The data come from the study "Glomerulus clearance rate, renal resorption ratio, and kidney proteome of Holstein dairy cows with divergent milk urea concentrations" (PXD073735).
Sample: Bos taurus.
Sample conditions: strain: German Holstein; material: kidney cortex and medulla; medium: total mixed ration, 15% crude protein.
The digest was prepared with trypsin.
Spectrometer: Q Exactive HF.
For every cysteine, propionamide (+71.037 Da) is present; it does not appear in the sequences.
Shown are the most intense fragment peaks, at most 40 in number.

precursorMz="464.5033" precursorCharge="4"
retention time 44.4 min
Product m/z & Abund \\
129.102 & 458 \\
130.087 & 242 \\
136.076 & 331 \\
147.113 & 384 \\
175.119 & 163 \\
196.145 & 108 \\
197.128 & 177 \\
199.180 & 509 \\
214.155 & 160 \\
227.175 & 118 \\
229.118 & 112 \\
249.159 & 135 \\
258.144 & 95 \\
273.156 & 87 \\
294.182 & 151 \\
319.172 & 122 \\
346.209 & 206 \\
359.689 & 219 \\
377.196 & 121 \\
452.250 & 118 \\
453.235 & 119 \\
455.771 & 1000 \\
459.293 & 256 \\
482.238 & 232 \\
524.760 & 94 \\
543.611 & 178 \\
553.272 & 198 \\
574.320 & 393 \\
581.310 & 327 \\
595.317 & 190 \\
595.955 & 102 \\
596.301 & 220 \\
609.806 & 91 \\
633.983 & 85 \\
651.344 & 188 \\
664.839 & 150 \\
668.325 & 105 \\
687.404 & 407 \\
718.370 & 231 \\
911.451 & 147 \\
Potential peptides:
- ILGSGVHSSSVLHGMVFK (90%)
Modifications: none | Chemical formula: C83H135N23O23S | Calculated mass: 1853.9822 Da | Mass error: +1.0 ppm | Matched intensity: 37% | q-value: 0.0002 | Residues the ladder does not order: G3-V6, H7-L12, G14-M15
Identified fragments: 147.11: y1+; 294.18: y2+; 197.13: y3++; 581.31: y5+; 718.37: y6+; 359.69: y6++; 664.84: y12++; 543.61: y16+++; 227.18: b2+; 129.10: y1-H2O+; 130.09: y1-NH3+; 199.18: a2+; 258.14: internal LGS
Likely interfering peptide: QLLDLAQK/2 at m/z 464.78, with 346.21: y3+; 459.29: y4+; 574.32: y5+; 687.40: y6+